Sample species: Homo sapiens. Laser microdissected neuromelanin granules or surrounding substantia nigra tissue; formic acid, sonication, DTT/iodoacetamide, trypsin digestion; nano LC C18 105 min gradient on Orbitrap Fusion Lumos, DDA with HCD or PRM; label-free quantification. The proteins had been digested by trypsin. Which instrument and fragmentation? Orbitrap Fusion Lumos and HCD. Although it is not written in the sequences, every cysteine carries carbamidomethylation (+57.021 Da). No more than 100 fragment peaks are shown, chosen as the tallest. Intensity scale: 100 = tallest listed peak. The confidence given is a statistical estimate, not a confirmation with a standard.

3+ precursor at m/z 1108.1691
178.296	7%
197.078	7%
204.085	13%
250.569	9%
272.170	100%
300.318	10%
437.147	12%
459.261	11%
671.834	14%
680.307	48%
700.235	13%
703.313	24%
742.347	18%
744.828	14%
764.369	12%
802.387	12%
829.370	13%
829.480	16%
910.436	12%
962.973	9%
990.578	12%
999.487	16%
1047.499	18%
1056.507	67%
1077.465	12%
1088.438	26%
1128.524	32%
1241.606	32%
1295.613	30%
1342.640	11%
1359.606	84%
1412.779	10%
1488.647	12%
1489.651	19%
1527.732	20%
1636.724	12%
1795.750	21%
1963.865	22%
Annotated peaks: y2 272.17; y11 1359.61; y11++ 680.31; b11 1241.61; b10 1128.52; y11-CH4SO 1295.61; y5 703.31; b17 1963.87; y14 1795.75; b14 1527.73; y12 isotope 1489.65; b6 742.35; b9 999.49; y12++ 744.83; b12++ 671.83; b7 829.37; b8-H2O 910.44; y8 1077.47; y12 1488.65; y6 802.39; int(CFE) 437.15; b14++ 764.37; b12 1342.64
Assignment: AYHEQLSVAEITNACFEPANQM(ox)VK(fo)CDPR
Reliability: 40%
Alternative assignments: -